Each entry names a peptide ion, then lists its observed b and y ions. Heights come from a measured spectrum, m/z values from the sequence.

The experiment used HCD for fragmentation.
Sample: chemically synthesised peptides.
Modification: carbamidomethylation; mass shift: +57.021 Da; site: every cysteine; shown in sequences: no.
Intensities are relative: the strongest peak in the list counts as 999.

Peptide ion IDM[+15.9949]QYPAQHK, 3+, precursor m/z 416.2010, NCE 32
m=147.113;h=65 = y1,
m=229.118;h=57 = b2,
m=284.172;h=301 = y2,
m=290.664;h=115 = y5^2+,
m=372.195;h=8 = y6^2+,
m=376.154;h=141 = b3,
m=412.230;h=67 = y3,
m=436.225;h=11 = y7^2+,
m=483.267;h=189 = y4,
m=504.212;h=131 = b4,
m=509.742;h=21 = y8^2+,
m=567.256;h=43 = y9^2+,
m=580.320;h=999 = y5,
m=667.276;h=28 = b5,
m=743.383;h=183 = y6,
m=871.442;h=52 = y7

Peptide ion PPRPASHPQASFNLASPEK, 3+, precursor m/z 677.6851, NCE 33
m=147.113;h=271 = y1,
m=351.214;h=71 = b3,
m=372.201;h=175 = b7^2+,
m=373.208;h=541 = y3,
m=460.240;h=298 = y4,
m=484.757;h=261 = b9^2+,
m=520.275;h=158 = b10^2+,
m=531.277;h=120 = y5,
m=563.791;h=60 = b11^2+,
m=606.336;h=76 = b6,
m=637.325;h=92 = b12^2+,
m=644.830;h=473 = y12^2+,
m=694.347;h=543 = b13^2+,
m=743.395;h=999 = b7,
m=750.889;h=369 = b14^2+,
m=758.404;h=94 = y7,
m=786.408;h=160 = b15^2+,
m=829.924;h=195 = b16^2+,
m=905.473;h=82 = y8,
m=942.971;h=61 = b18^2+,
m=992.505;h=168 = y9,
m=1063.542;h=429 = y10,
m=1191.600;h=67 = y11,
m=1288.653;h=64 = y12

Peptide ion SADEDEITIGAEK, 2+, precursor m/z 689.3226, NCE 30
m=147.113;h=999 = y1,
m=159.076;h=821 = b2,
m=274.103;h=760 = b3,
m=276.155;h=193 = y2,
m=347.193;h=186 = y3,
m=404.214;h=675 = y4,
m=517.298;h=290 = y5,
m=618.346;h=985 = y6,
m=731.430;h=496 = y7,
m=860.472;h=466 = y8,
m=975.499;h=658 = y9,
m=1104.542;h=218 = y10,
m=1219.569;h=316 = y11

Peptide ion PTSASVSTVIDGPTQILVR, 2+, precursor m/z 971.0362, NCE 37
m=175.119;h=205 = y1,
m=199.108;h=133 = b2,
m=274.187;h=35 = y2,
m=286.140;h=126 = b3,
m=357.177;h=135 = b4,
m=387.271;h=70 = y3,
m=444.209;h=96 = b5,
m=500.355;h=45 = y4,
m=543.277;h=33 = b6,
m=628.414;h=16 = y5,
m=630.309;h=10 = b7,
m=729.462;h=9 = y6,
m=731.357;h=12 = b8,
m=826.515;h=58 = y7,
m=830.425;h=10 = b9,
m=883.536;h=999 = y8,
m=998.563;h=185 = y9,
m=1111.647;h=230 = y10,
m=1210.715;h=103 = y11,
m=1311.763;h=94 = y12,
m=1398.795;h=223 = y13,
m=1497.864;h=47 = y14,
m=1584.896;h=47 = y15,
m=1655.933;h=11 = y16,
m=1742.965;h=13 = y17

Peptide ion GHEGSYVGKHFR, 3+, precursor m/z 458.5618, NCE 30
m=175.119;h=155 = y1,
m=195.088;h=591 = b2,
m=230.127;h=184 = y3^2+,
m=294.174;h=38 = y4^2+,
m=322.187;h=182 = y2,
m=322.685;h=129 = y5^2+,
m=324.130;h=131 = b3,
m=372.219;h=86 = y6^2+,
m=381.152;h=32 = b4,
m=453.751;h=60 = y7^2+,
m=459.246;h=999 = y3,
m=468.184;h=75 = b5,
m=497.267;h=52 = y8^2+,
m=525.778;h=238 = y9^2+,
m=587.341;h=110 = y4,
m=590.299;h=341 = y10^2+,
m=600.283;h=6 = b11^2+,
m=631.247;h=210 = b6,
m=644.363;h=770 = y5,
m=730.315;h=53 = b7,
m=743.431;h=166 = y6,
m=787.337;h=23 = b8,
m=906.494;h=36 = y7,
m=915.432;h=5 = b9,
m=993.526;h=7 = y8

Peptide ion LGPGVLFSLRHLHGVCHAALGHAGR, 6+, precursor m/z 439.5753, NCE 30
m=171.113;h=254 = b2,
m=175.119;h=204 = y1,
m=220.622;h=238 = y4^2+,
m=232.140;h=113 = y2,
m=249.133;h=217 = y5^2+,
m=297.163;h=97 = y9^3+,
m=303.178;h=404 = y3,
m=305.675;h=109 = y6^2+,
m=325.187;h=63 = b4,
m=341.193;h=216 = y7^2+,
m=376.712;h=182 = y8^2+,
m=402.537;h=81 = y12^3+,
m=440.236;h=999 = y4,
m=445.241;h=166 = y9^2+,
m=448.223;h=90 = y13^3+,
m=497.258;h=762 = y5,
m=603.301;h=257 = y12^2+,
m=610.342;h=378 = y6,
m=650.343;h=284 = y18^3+,
m=671.831;h=80 = y13^2+,
m=681.379;h=428 = y7,
m=699.366;h=345 = y19^3+,
m=737.061;h=317 = y20^3+,
m=752.416;h=182 = y8,
m=1049.506;h=84 = y10

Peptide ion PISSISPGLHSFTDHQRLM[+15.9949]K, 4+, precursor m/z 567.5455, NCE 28
m=147.113;h=140 = y1,
m=211.144;h=525 = b2,
m=298.176;h=148 = b3,
m=385.208;h=44 = b4,
m=414.729;h=262 = y6^2+,
m=472.566;h=124 = y11^3+,
m=495.274;h=75 = b10^2+,
m=561.619;h=845 = y14^3+,
m=585.324;h=185 = b6,
m=590.630;h=391 = y15^3+,
m=612.325;h=79 = b12^2+,
m=628.325;h=199 = y16^3+,
m=639.817;h=300 = y10^2+,
m=657.335;h=246 = y17^3+,
m=686.346;h=999 = y18^3+,
m=708.346;h=245 = y11^2+,
m=720.362;h=154 = b14^2+,
m=724.041;h=126 = y19^3+,
m=739.398;h=72 = b8,
m=841.925;h=705 = y14^2+,
m=885.441;h=490 = y15^2+

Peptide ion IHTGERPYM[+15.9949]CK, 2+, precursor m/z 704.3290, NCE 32
m=251.150;h=999 = b2,
m=307.143;h=206 = y2,
m=352.198;h=221 = b3,
m=579.258;h=188 = y9^2+,
m=647.787;h=427 = y10^2+,
m=1157.508;h=745 = y9

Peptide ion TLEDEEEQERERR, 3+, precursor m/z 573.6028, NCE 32
m=166.114;h=19 = y2^2+,
m=175.119;h=252 = y1,
m=215.139;h=197 = b2,
m=308.686;h=22 = y4^2+,
m=331.220;h=29 = y2,
m=344.182;h=7 = b3,
m=437.236;h=43 = y6^2+,
m=459.209;h=24 = b4,
m=460.263;h=7 = y3,
m=501.757;h=53 = y7^2+,
m=566.279;h=62 = y8^2+,
m=616.364;h=16 = y4,
m=630.800;h=213 = y9^2+,
m=688.313;h=359 = y10^2+,
m=752.835;h=999 = y11^2+,
m=772.845;h=9 = b12^2+,
m=809.377;h=112 = y12^2+

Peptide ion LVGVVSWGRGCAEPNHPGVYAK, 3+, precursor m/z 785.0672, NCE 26
m=147.113;h=108 = y1,
m=213.160;h=177 = b2,
m=270.181;h=172 = b3,
m=369.250;h=173 = b4,
m=491.759;h=138 = y9^2+,
m=634.356;h=197 = y6,
m=700.325;h=60 = y13^2+,
m=806.886;h=95 = y15^2+,
m=885.458;h=59 = y8,
m=899.926;h=59 = y16^2+,
m=943.442;h=254 = y17^2+,
m=982.510;h=120 = y9,
m=992.976;h=551 = y18^2+,
m=1042.510;h=109 = y19^2+,
m=1068.526;h=73 = b20^2+,
m=1071.021;h=999 = y20^2+,
m=1104.044;h=74 = b21^2+,
m=1120.555;h=70 = y21^2+,
m=1371.684;h=74 = b13

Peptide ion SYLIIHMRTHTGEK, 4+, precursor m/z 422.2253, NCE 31
m=147.113;h=252 = y1,
m=251.103;h=173 = b2,
m=276.155;h=58 = y2,
m=286.145;h=21 = y5^2+,
m=333.177;h=106 = y3,
m=364.187;h=23 = b3,
m=366.182;h=117 = y9^3+,
m=403.877;h=160 = y10^3+,
m=414.720;h=23 = y7^2+,
m=434.225;h=110 = y4,
m=441.571;h=98 = y11^3+,
m=477.271;h=19 = b4,
m=479.266;h=128 = y12^3+,
m=480.240;h=196 = y8^2+,
m=548.769;h=670 = y9^2+,
m=571.283;h=42 = y5,
m=605.311;h=999 = y10^2+,
m=661.854;h=380 = y11^2+,
m=672.331;h=27 = y6,
m=718.396;h=53 = y12^2+,
m=828.432;h=19 = y7,
m=959.473;h=87 = y8,
m=1096.532;h=17 = y9

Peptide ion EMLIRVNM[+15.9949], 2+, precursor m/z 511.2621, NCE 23
m=166.053;h=509 = y1,
m=261.090;h=387 = b2,
m=280.096;h=407 = y2,
m=324.679;h=26 = y5^2+,
m=374.174;h=174 = b3,
m=379.165;h=147 = y3,
m=381.221;h=274 = y6^2+,
m=428.739;h=15 = b7^2+,
m=446.741;h=45 = y7^2+,
m=487.258;h=37 = b4,
m=535.266;h=999 = y4,
m=643.360;h=52 = b5,
m=648.350;h=724 = y5,
m=742.428;h=94 = b6,
m=761.434;h=759 = y6,
m=856.471;h=152 = b7,
m=892.474;h=32 = y7

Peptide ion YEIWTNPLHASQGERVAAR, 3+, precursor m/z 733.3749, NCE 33
m=175.119;h=85 = y1,
m=286.685;h=9 = y5^2+,
m=293.113;h=796 = b2,
m=317.193;h=7 = y3,
m=379.717;h=7 = y7^2+,
m=406.197;h=142 = b3,
m=416.262;h=10 = y4,
m=487.262;h=24 = y9^2+,
m=522.781;h=98 = y10^2+,
m=572.363;h=29 = y5,
m=591.310;h=156 = y11^2+,
m=592.277;h=74 = b4,
m=647.852;h=75 = y12^2+,
m=693.324;h=21 = b5,
m=696.379;h=930 = y13^2+,
m=749.360;h=9 = b13^2+,
m=753.400;h=494 = y14^2+,
m=803.924;h=999 = y15^2+,
m=807.367;h=9 = b6,
m=896.964;h=916 = y16^2+,
m=953.506;h=417 = y17^2+,
m=973.517;h=11 = y9,
m=1018.027;h=57 = y18^2+,
m=1044.554;h=28 = y10